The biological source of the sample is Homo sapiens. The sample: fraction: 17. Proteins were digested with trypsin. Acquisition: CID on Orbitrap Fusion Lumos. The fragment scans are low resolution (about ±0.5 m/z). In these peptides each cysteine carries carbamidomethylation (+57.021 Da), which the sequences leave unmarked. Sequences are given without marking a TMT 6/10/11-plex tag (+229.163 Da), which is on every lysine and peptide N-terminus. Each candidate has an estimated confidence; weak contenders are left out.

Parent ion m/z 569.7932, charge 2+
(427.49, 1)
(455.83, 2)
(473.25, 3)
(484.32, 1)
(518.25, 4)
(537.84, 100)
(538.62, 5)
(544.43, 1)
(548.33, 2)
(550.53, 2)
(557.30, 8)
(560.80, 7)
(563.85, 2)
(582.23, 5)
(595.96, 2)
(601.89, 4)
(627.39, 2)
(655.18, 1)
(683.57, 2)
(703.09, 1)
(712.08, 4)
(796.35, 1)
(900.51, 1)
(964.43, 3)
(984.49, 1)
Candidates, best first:
* LVDM[Oxidation]MER (prob. 45%)
* LVDMM[Oxidation]ER (prob. 45%)
Labelled peaks (best match): b3 (557.30) | precursor-H2O(2+) (560.80) | y4 (582.23) | b6 (964.43)